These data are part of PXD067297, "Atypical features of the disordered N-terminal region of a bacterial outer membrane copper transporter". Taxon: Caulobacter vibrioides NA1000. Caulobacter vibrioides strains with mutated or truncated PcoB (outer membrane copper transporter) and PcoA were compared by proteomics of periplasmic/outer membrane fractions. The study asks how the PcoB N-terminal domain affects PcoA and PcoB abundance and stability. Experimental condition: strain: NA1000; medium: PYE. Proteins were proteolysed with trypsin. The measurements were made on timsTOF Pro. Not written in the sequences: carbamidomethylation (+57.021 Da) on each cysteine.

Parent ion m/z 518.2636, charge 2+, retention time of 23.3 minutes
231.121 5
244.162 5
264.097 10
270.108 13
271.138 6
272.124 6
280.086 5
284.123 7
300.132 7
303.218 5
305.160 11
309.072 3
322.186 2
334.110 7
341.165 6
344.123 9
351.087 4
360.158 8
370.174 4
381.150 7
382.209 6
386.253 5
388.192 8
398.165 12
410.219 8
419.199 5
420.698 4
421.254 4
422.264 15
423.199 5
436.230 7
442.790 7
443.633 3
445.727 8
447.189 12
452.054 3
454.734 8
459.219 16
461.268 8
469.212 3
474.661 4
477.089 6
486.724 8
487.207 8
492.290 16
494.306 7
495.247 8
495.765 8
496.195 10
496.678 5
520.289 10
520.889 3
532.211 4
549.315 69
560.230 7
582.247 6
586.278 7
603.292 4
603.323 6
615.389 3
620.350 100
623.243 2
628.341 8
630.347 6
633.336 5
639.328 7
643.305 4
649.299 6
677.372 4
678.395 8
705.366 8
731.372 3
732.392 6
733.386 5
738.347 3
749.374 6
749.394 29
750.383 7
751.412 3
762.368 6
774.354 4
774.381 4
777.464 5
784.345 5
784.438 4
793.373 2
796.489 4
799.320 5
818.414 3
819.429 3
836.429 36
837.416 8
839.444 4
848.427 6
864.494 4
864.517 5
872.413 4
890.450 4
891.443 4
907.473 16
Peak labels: 620.350 y6; 549.315 y5; 836.429 y8; 749.394 y7; 907.473 y9; 459.219 a6; 492.290 y4; 398.165 b5-H2O; 305.160 y2-NH3; 445.727 y9-NH3++; 487.207 b6; 603.323 y6-NH3; 890.450 y9-NH3; 421.254 y3; 731.372 y7-H2O; 818.414 y8-H2O; 469.212 b6-H2O; 322.186 y2
Ranked matches:
- GAASEAGAVFR (confidence 99%)
Modified residues: none
Formula: C44H70N14O15
Precursor mass error: -1.8 ppm
Protein: DadA-related amino acid oxidase (CCNA_02414, A0A0H3C908)
Probable co-eluting peptide: DGSVIRFDK/2 at m/z 518.77, with 628.341 b6; 678.395 y5; 777.464 y6; 864.494 y7